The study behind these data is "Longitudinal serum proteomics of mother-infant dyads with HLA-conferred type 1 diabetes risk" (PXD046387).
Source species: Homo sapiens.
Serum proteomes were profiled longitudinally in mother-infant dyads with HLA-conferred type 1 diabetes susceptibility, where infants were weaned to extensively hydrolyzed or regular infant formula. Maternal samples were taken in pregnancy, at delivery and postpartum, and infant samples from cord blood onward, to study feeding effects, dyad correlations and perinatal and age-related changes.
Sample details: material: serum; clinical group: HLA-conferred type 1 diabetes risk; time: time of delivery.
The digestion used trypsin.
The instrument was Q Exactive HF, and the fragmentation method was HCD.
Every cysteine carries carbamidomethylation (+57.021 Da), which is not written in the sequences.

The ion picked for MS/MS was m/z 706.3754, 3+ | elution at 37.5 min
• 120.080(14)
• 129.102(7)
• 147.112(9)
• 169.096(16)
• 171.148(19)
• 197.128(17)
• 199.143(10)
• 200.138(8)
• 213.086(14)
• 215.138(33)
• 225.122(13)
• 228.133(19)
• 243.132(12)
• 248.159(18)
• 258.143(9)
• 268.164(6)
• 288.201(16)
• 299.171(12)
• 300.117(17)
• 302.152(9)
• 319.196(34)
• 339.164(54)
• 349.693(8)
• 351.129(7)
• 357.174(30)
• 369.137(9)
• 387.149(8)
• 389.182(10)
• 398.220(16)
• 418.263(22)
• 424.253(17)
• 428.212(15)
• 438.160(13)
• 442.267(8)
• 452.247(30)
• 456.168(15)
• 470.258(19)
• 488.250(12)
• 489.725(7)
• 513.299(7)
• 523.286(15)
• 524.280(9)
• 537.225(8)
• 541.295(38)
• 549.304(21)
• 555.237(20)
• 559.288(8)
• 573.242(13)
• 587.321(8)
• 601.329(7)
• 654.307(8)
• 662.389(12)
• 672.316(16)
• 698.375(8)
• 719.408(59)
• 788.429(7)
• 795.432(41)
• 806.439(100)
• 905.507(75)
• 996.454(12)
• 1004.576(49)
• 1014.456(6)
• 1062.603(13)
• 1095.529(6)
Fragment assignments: y1 = 147.112 | y2 = 248.159 | y3 = 319.196 | y4 = 418.263 | y5 = 549.304 | y6 = 662.389 | y7 = 719.408 | y8 = 806.439 | y9 = 905.507 | y10 = 1004.576 | b2 = 243.132 | b3 = 357.174 | b4 = 470.258 | b5 = 541.295 | y1-H2O = 129.102 | y8-H2O = 788.429 | b2-H2O = 225.122 | b3-H2O = 339.164 | b4-H2O = 452.247 | b5-H2O = 523.286 | b10-H2O = 996.454 | b11-H2O = 1095.529 | a2 = 215.138 | a5 = 513.299 | int. AP = 169.096 | int. VV-CO = 171.148 | int. VV = 199.143 | int. IN-CO = 200.138 | int. PD = 213.086 | int. IN = 228.133 | int. SGL = 258.143 | int. NLA = 299.171 | int. PDS = 300.117 | int. GLM = 302.152 | int. PDSS = 387.149 | int. SGLM = 389.182
Peptide: EINLAPDSSSVVVSGLMVATK, 99%
Modifications: none | Theoretical neutral mass: 2116.1086 Da | Bonds covered: 14 of 20 | Protein match: Fibronectin (FN1, P02751) | Location: 1858-1878 | Taxon: Homo sapiens